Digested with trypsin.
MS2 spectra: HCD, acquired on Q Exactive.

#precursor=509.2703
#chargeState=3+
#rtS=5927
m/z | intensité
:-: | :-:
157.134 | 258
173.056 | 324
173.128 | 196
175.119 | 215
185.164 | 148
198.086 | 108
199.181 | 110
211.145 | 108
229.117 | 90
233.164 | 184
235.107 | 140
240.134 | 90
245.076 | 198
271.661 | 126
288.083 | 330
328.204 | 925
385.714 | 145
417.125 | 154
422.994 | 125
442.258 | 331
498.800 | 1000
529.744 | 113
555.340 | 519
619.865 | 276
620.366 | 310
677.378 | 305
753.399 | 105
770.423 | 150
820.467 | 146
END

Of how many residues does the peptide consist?
The peptide is 13 residues long.

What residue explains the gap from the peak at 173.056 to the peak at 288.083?
Difference 115.027, in line with aspartate (D) (residue mass 115.027).

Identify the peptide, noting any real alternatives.
1) DGDEILIDIPNRR [secure, 99%]

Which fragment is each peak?
498.800 is y8²⁺ | 328.204 is y5²⁺ | 555.340 is y9²⁺ | 442.258 is y7²⁺ | 288.083 is b3 | 173.056 is b2 | 620.366 is y10²⁺ isotope | 677.378 is y11²⁺ | 619.865 is y10²⁺ | 175.119 is y1 | 245.076 is DE internal | 417.125 is b4 | 770.423 is y6 | 385.714 is y6²⁺ | 271.661 is y4²⁺ | 211.145 is IP internal | 753.399 is y6-NH3 | 229.117 is ID internal

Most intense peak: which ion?
Peak m/z 498.800 -> y8²⁺: the last 8 residues (LIDIPNRR), charge 2+.

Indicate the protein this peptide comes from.
Dihydroxy-acid dehydratase (ilvD, O67009), residues 496 to 508.